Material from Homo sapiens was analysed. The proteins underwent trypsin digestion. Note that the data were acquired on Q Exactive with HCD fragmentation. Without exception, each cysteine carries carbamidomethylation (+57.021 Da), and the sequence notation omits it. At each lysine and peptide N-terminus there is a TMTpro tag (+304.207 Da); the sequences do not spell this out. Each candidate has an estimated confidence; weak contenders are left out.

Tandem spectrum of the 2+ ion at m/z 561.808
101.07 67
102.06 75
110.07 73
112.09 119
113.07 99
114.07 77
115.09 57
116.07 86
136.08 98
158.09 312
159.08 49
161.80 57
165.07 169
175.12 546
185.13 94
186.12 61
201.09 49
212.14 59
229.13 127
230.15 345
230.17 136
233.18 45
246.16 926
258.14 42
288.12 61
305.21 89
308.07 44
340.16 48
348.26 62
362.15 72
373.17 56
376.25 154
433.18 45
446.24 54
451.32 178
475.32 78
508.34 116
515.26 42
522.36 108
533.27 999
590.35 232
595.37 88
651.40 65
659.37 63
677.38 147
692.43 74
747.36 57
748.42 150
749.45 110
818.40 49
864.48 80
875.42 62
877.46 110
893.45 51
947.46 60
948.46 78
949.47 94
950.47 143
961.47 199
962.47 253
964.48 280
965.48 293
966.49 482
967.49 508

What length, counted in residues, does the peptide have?
8 residues.

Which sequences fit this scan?
AVDSAEAR, probability 99%

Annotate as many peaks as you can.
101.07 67 ?
102.06 75 imm E
110.07 73 ?
112.09 119 imm R-NH3
113.07 99 ?
114.07 77 ?
115.09 57 ?
116.07 86 ?
136.08 98 ?
158.09 312 y1-NH3
159.08 49 int SA
161.80 57 ?
165.07 169 ?
175.12 546 y1
185.13 94 ?
186.12 61 ?
201.09 49 int AE
212.14 59 ?
229.13 127 y2-NH3
230.15 345 ?
230.17 136 ?
233.18 45 ?
246.16 926 y2
258.14 42 ?
288.12 61 int SAE
305.21 89 whole tag
308.07 44 ?
340.16 48 ?
348.26 62 a1
362.15 72 ?
373.17 56 int VDSA
376.25 154 b1
433.18 45 ?
446.24 54 y4
451.32 178 ?
475.32 78 b2
508.34 116 ?
515.26 42 y5-H2O
522.36 108 ?
533.27 999 y5
590.35 232 b3
595.37 88 ?
651.40 65 ?
659.37 63 b4-H2O
677.38 147 b4
692.43 74 ?
747.36 57 y7
748.42 150 b5
749.45 110 ?
818.40 49 ?
864.48 80 ?
875.42 62 ?
877.46 110 b6
893.45 51 ?
947.46 60 ?
948.46 78 ?
949.47 94 ?
950.47 143 ?
961.47 199 ?
962.47 253 ?
964.48 280 ?
965.48 293 ?
966.49 482 ?
967.49 508 ?

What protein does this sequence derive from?
Intraflagellar transport protein 27 homolog (IFT27, Q9BW83), residues 132 to 139.